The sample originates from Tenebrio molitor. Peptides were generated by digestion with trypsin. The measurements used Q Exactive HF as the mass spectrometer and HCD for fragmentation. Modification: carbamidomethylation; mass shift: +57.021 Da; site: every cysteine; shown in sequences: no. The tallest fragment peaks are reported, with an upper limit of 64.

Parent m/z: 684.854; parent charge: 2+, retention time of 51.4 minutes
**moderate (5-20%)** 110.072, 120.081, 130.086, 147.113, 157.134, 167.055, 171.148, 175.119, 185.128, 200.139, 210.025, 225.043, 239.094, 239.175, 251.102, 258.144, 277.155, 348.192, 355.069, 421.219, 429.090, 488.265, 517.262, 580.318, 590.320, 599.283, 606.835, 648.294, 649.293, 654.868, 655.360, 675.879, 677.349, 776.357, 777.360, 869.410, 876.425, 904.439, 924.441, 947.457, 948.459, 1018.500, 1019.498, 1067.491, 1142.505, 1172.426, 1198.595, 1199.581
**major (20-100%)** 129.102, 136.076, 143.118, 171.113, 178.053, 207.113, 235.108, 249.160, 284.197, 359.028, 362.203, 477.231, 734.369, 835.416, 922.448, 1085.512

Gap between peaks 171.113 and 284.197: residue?
The peaks are 113.084 apart, matching leucine or isoleucine (L/I) with residue mass 113.084.

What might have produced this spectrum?
VAIYSTGSIDSQK (0.99)

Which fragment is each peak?
922.448 → y9
1085.512 → y10
171.113 → b2
136.076 → immonium Y
835.416 → y8
284.197 → b3
734.369 → y7
143.118 → a2
249.160 → int. IY-CO
129.102 → y1-H2O
362.203 → y3
477.231 → y4
147.113 → y1
1198.595 → y11
277.155 → int. IY
348.192 → int. AIY
677.349 → y6
185.128 → int. AI
590.320 → y5
904.439 → y9-H2O
1067.491 → y10-H2O
130.086 → y1-NH3
157.134 → int. AI-CO
258.144 → y2-NH3
251.102 → int. YS

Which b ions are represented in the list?
b2 and b3.

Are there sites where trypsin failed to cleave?
Zero.

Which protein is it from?
Guanylate cyclase (GEV33_012159, A0A8J6L7H9), residues 426 to 438.

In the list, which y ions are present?
y1, y3, y4, y5, y6, y7, y8, y9, y10 and y11.